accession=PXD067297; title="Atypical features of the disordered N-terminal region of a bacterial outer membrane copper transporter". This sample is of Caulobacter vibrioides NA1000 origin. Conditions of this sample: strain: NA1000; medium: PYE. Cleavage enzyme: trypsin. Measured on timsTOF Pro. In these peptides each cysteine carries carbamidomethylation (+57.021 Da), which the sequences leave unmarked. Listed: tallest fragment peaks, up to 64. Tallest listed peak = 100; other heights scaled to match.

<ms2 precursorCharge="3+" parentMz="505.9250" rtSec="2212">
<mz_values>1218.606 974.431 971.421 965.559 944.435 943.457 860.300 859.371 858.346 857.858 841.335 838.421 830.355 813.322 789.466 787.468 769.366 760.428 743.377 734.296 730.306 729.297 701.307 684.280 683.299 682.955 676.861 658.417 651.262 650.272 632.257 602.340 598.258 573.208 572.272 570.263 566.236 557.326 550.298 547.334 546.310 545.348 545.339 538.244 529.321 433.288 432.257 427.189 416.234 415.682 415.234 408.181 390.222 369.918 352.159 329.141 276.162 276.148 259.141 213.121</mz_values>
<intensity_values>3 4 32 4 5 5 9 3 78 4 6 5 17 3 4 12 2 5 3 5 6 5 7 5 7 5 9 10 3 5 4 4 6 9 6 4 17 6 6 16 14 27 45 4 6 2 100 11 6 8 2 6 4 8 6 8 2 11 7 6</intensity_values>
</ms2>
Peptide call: MRDYYEILGVTR, confident
PTMs: none
Formula: C67H106N18O20S
Error: -1.3 ppm
Bonds covered: 6 of 11
Measured neutral mass: 1514.753 Da
Stretches of unproven order: M1-Y4, G9-V10, T11-R12
Ion assignments: 259.141 y2-NH3, 276.162 y2, 415.234 y4-NH3, 432.257 y4, 538.244 a4, 545.339 y5, 566.236 b4, 598.258 internal RDYY, 658.417 y6, 701.307 a5, 729.297 b5, 787.468 y7, 858.346 b6, 971.421 b7